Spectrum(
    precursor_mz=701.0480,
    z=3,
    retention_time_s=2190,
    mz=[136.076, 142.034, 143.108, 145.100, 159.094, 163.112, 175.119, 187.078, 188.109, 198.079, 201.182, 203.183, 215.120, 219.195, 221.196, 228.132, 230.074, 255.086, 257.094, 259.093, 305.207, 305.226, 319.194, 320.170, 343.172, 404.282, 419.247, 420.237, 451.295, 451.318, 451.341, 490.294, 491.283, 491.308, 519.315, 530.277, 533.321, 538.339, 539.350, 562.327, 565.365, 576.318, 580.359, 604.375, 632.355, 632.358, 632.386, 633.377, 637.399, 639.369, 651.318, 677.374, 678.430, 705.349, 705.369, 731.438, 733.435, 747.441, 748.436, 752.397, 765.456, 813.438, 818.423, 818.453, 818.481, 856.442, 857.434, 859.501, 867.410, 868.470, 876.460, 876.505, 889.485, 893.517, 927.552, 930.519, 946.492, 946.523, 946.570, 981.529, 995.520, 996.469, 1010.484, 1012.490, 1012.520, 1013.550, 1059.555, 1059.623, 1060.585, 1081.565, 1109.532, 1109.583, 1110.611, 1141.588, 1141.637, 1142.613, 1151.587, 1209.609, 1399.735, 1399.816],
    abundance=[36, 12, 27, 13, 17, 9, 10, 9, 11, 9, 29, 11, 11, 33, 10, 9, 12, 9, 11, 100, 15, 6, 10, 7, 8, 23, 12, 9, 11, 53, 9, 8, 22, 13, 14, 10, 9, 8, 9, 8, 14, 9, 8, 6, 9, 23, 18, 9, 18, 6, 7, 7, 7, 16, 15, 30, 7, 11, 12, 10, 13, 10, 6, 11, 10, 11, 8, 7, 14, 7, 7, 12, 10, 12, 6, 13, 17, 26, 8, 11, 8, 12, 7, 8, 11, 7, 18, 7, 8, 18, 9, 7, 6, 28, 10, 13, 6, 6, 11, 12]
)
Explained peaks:
451.318 y1
136.076 immonium Y
946.523 b7
404.282 b1
637.399 y2
159.094 immonium W
705.369 b4
519.315 b2
491.308 a2
765.456 y3
876.505 y4-NH3
893.517 y4
748.436 y3-NH3
818.453 b5
889.485 b6
1109.583 b8
677.374 a4
Best candidate: [+304.2054]-VN[+0.9840]GELAGYVQQWK[+304.2054] [0.99]
Modifications: an iTRAQ 8-plex tag on the N-terminus, deamidation on N2 and an iTRAQ 8-plex tag on K13
Formula: C82[13C]14H149N23[15N]2O27
Theoretical neutral mass: 2100.1465 Da
Matched intensity: 22%
Bonds covered: 11 of 12
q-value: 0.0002

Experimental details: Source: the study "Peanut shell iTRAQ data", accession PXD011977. Sampled organism(s): Arachis hypogaea. Sample details: run type: fraction series; material: shell; extract: high-pH reversed-phase peptide fraction; itraq channels: mixed treatment conditions. The proteins were cleaved with trypsin. The instrument used was TripleTOF 5600.